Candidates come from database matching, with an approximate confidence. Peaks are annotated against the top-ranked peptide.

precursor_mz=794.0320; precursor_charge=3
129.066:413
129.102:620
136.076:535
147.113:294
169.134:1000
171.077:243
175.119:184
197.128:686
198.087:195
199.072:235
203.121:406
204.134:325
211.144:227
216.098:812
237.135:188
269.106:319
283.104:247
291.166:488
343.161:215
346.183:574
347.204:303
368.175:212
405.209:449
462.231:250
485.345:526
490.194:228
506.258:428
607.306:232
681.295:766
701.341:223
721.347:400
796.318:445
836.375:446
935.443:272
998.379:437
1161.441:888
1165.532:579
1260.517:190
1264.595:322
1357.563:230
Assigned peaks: y1 at 147.113 | y2 at 204.134 | y3 at 291.166 | y4 at 405.209 | y5 at 506.258 | y6 at 607.306 | y7 at 721.347 | y8 at 836.375 | y9 at 935.443 | y11 at 1165.532 | y12 at 1264.595 | b2 at 216.098 | y1-H2O at 129.102 | b2-H2O at 198.087 | b2-NH3 at 199.072 | internal MHV at 368.175 | Y immonium at 136.076
Peptide: TNQGNYGIMHVTEVDNTTNSGK (almost certain, 99%)
Mods: none | Formula: C97H154N30O38S | Calculated mass: 2379.0761 Da | Intensity explained: 43% | Backbone bonds with an ion: 12 of 21 | Species: Treponema denticola | Neutral mass: 2379.074 Da
Probably mixed in: MVPVYSDDGYDGNR, charge 2, m/z 794.34; its peaks: y1 at 175.119 | y3 at 346.183 | y6 at 681.295 | y7 at 796.318 | y9 at 998.379 | y10 at 1161.441 | y11 at 1260.517 | y12 at 1357.563

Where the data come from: Taxon: Treponema denticola ATCC 35405. Sample conditions: strain: ATCC 35405. The digesting enzyme was trypsin. Analysis was carried out on Q Exactive.